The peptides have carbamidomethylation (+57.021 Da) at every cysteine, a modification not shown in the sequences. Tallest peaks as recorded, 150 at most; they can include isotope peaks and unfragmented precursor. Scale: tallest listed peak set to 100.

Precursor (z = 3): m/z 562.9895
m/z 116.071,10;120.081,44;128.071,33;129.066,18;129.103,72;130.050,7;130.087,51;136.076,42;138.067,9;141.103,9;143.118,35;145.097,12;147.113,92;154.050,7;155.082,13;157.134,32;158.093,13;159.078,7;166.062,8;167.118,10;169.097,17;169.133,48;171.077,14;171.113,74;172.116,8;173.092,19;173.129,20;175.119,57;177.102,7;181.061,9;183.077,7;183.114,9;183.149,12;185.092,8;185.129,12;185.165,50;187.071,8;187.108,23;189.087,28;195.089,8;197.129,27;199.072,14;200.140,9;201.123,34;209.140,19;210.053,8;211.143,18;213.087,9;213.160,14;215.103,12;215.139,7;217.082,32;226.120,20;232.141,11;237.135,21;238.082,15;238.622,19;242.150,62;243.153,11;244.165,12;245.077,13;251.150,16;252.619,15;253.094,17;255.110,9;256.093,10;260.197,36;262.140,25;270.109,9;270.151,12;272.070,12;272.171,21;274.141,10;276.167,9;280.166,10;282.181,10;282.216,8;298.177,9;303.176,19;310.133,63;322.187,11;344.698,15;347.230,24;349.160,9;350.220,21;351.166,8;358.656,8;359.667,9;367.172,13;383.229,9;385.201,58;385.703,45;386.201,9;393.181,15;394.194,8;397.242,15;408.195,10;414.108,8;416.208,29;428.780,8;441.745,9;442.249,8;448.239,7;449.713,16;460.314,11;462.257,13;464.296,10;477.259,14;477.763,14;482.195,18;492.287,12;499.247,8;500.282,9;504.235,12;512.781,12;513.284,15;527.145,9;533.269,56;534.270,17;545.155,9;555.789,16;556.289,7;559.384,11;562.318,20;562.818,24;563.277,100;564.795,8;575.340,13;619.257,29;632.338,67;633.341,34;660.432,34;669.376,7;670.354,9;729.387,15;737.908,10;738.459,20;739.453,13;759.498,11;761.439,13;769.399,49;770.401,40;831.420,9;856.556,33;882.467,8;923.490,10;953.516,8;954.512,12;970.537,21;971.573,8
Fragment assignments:
147.113 y1 +K
260.197 y2 +I
347.230 y3 +S
460.314 y4 +I
559.384 y5 +V
660.432 y6 +T
759.498 y7 +V
856.556 y8 +P
428.780 y8++
971.573 y9 +D
669.376 y13++
737.908 y14++ +H
213.160 b2 +LV
350.220 b3 +H
831.420 b8
416.208 b8++
564.795 b11++ +PVT
129.103 y1-H2O
130.087 y1-NH3
729.387 y14-NH3++
555.789 b11-H2O++
185.165 a2
280.166 internal PVT-H2O
298.177 internal PVT
367.172 internal HGAT
556.289 b11-H2O++ 13C
Proposed peptide: LVHGATHDPVTVISIK
Match probability: 99%
Molecular formula: C76H127N21O22; Error: +0.1 ppm; Explained intensity: 21%; Cleavages seen: 11 of 15; Neutral mass: 1685.947 Da; Stretches of unproven order: L1-V2, G4-H7

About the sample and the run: Organisms in this study: Caenorhabditis elegans and Homo sapiens. Proteolytic enzyme: trypsin. Instrument: Q Exactive HF (fragmentation by HCD).